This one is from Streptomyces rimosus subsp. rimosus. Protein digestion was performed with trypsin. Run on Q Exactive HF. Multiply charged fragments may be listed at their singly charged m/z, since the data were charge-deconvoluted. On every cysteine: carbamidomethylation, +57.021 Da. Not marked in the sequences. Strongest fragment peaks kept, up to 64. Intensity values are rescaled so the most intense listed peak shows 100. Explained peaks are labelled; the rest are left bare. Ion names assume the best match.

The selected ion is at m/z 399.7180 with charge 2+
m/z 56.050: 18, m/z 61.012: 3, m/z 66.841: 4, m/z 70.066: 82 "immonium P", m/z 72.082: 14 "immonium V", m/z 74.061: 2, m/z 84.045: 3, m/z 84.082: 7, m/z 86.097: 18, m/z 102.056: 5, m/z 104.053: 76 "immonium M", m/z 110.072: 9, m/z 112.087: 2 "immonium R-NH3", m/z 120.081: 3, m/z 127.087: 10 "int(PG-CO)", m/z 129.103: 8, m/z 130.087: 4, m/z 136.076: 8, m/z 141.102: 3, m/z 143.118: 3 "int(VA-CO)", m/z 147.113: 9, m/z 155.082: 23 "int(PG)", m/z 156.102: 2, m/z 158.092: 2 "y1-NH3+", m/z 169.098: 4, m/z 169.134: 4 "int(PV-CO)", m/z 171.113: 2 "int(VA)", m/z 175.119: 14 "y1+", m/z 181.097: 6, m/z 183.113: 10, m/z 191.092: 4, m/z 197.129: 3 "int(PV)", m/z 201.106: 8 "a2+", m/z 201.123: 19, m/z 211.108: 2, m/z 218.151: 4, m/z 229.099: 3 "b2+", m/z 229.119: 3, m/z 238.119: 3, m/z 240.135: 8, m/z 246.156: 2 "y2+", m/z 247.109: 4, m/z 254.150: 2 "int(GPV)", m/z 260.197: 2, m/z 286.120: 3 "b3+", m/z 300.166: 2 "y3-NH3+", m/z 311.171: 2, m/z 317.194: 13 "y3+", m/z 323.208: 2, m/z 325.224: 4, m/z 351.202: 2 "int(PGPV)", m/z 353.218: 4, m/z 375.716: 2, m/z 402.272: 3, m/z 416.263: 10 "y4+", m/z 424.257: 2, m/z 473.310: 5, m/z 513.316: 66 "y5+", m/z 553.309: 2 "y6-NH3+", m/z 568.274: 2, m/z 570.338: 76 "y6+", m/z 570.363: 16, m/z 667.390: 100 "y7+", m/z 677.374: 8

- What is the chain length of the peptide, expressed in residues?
  8 amino acid residues.

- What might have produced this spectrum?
  MPGPVAAR, probability 0.99

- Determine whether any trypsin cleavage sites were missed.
  The peptide contains none.

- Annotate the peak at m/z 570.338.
  Peak at m/z 570.338, assigned y6+: the last 6 residues (GPVAAR), charge 1+.